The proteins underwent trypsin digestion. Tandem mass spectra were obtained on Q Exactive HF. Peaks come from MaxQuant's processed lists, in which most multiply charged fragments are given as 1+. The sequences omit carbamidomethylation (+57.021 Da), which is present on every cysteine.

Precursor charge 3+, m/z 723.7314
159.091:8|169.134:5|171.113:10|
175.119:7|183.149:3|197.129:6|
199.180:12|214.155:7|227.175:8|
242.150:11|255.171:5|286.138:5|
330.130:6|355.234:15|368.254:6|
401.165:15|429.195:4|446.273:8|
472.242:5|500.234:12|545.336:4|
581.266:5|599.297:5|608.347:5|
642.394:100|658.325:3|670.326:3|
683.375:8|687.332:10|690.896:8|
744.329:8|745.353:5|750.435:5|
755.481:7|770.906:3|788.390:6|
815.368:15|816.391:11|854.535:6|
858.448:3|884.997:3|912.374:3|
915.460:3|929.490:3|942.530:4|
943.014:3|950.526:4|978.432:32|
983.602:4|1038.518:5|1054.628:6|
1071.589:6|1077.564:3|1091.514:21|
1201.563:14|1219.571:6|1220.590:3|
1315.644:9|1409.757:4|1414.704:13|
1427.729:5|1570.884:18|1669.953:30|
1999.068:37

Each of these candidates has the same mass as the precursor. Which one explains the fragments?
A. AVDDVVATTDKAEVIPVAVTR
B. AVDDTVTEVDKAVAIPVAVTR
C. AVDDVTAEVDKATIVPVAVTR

It's A: AVDDVVATTDKAEVIPVAVTR. The b and y ion matches total 22 for A, 12 for B and 15 for C.

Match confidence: very strong
Interpreted peaks: 175.119 is y1 +R | 446.273 is y4 +AVT | 545.336 is y5 +V | 642.394 is y6 +P | 755.481 is y7 +I | 854.535 is y8 +V | 983.602 is y9 +E | 1054.628 is y10 +A | 750.435 is y14(2+) | 1570.884 is y15 +A | 1669.953 is y16 +V | 884.997 is y17(2+) +V | 942.530 is y18(2+) +D | 1999.068 is y19 +D | 171.113 is b2 +AV | 286.138 is b3 +D | 401.165 is b4 +D | 500.234 is b5 +V | 599.297 is b6 +V | 1315.644 is b13 | 658.325 is b13(2+) | 1414.704 is b14 +V | 690.896 is y13-H2O(2+) | 472.242 is a5 | 169.134 is int PV-CO | 197.129 is int PV | 330.130 is int VDD | 429.195 is int VDDV